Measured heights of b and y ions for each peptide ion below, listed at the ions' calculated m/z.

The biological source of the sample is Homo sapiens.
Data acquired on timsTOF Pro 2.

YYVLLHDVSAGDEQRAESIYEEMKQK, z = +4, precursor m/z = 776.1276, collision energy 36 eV
327.134 / 84 b2
395.218 / 100 b6^2
534.307 / 100 y4
539.286 / 44 b4
581.301 / 92 b10^2
652.370 / 61 b5
663.349 / 43 y5
667.325 / 64 b12^2
756.380 / 81 y12^2
792.392 / 33 y6
820.409 / 70 y13^2
904.456 / 57 b7
955.455 / 53 y7
1017.482 / 83 b18^2
1049.989 / 65 y18^2
1074.024 / 24 b19^2
1157.037 / 65 y20^2

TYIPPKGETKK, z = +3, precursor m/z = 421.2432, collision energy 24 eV
394.237 / 87 y7^2
499.306 / 100 y9^2
562.320 / 38 y5
690.414 / 54 y6
757.424 / 70 b7
787.467 / 30 y7
884.520 / 6 y8

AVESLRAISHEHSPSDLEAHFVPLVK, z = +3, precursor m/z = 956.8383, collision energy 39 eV
456.318 / 100 y4
555.386 / 66 y5
702.455 / 60 y6
769.914 / 7 y14^2
840.494 / 43 b8
858.919 / 84 b16^2
902.965 / 82 y16^2
1064.585 / 61 b10
1084.030 / 59 b20^2
1193.627 / 96 b11
1207.098 / 68 b22^2
1451.789 / 31 y13

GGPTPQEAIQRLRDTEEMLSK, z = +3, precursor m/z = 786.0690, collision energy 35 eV
234.145 / 52 y2
313.151 / 40 b4
347.229 / 48 y3
568.296 / 61 b11^2
607.312 / 74 y5
760.402 / 78 b14^2
845.451 / 28 y14^2
875.448 / 54 b16^2
939.969 / 65 b17^2
1005.489 / 100 b18^2
1022.528 / 43 y17^2
1062.031 / 50 b19^2
1073.052 / 39 y18^2
1105.547 / 86 b20^2

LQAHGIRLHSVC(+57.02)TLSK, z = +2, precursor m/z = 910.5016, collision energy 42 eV
608.307 / 100 y5
889.537 / 34 b8
1026.596 / 29 b9
1200.652 / 39 y10
1212.696 / 25 b11

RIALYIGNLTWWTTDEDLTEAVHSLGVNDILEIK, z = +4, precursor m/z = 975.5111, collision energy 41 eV
451.266 / 60 b8^2
454.314 / 36 b4
502.324 / 47 y4
507.808 / 47 b9^2
558.332 / 61 b10^2
615.408 / 50 y5
617.377 / 42 b5
651.372 / 47 b11^2
669.375 / 68 y12^2
730.461 / 36 b6
744.411 / 49 b12^2
787.482 / 26 b7
794.935 / 13 b13^2
844.477 / 30 y7
901.525 / 48 b8
926.015 / 44 y17^2
967.494 / 67 b16^2
983.528 / 67 y18^2
1014.609 / 19 b9
1025.007 / 92 b17^2
1048.050 / 38 y19^2
1105.563 / 100 y20^2
1115.657 / 58 b10
1156.087 / 40 y21^2
1200.683 / 32 y11
1206.611 / 64 y22^2
1232.113 / 54 b21^2
1299.650 / 63 y23^2
1301.736 / 70 b11
1337.742 / 33 y12
1392.690 / 40 y24^2
1393.693 / 63 b24^2
1436.811 / 16 y13
1443.214 / 42 y25^2
1499.756 / 52 y26^2

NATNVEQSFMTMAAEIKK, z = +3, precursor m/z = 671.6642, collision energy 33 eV
388.292 / 22 y3
401.178 / 33 b4
500.246 / 19 b5
511.772 / 52 y9^2
517.334 / 58 y4
588.372 / 21 y5
628.823 / 30 y11^2
629.289 / 29 b6
659.409 / 38 y6
692.852 / 54 y12^2
757.373 / 36 y13^2
790.449 / 75 y7
806.907 / 100 y14^2
844.380 / 12 b8
863.929 / 52 y15^2
891.497 / 64 y8
914.453 / 59 y16^2
933.940 / 32 b17^2
949.971 / 25 y17^2
1022.537 / 31 y9
1122.488 / 22 b10
1169.606 / 4 y10
1384.696 / 20 y12
1612.807 / 11 y14

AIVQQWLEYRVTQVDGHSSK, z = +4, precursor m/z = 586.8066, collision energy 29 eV
284.197 / 41 b3
315.646 / 78 y6^2
321.177 / 62 y3
412.255 / 23 b4
429.209 / 68 y8^2
515.257 / 42 y5
540.314 / 52 b5
607.318 / 80 y11^2
630.284 / 86 y6
688.849 / 36 y12^2
726.393 / 21 b6
729.353 / 82 y7
753.371 / 100 y13^2
809.913 / 95 y14^2
857.411 / 48 y8
902.952 / 95 y15^2
958.459 / 5 y9
966.982 / 81 y16^2
968.520 / 36 b8
1031.011 / 24 y17^2
1057.527 / 56 y10

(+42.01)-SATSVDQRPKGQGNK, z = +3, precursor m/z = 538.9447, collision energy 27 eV
389.167 / 72 b4
613.834 / 100 y11^2
657.350 / 86 y12^2
707.873 / 94 y13^2
728.405 / 47 y7

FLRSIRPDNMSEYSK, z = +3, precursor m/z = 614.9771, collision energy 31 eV
234.145 / 20 y2
387.243 / 20 b6^2
397.208 / 22 y3
417.261 / 24 b3
493.283 / 37 b8^2
504.293 / 9 b4
526.251 / 16 y4
535.727 / 29 y9^2
550.304 / 33 b9^2
613.283 / 34 y5
613.777 / 28 y10^2
615.824 / 21 b10^2
617.377 / 5 b5
659.340 / 24 b11^2
670.319 / 24 y11^2
713.835 / 38 y12^2
723.862 / 100 b12^2
773.478 / 28 b6
791.886 / 11 y13^2
805.393 / 54 b13^2
848.909 / 86 b14^2
858.366 / 35 y7
973.393 / 4 y8
985.558 / 31 b8
1070.446 / 39 y9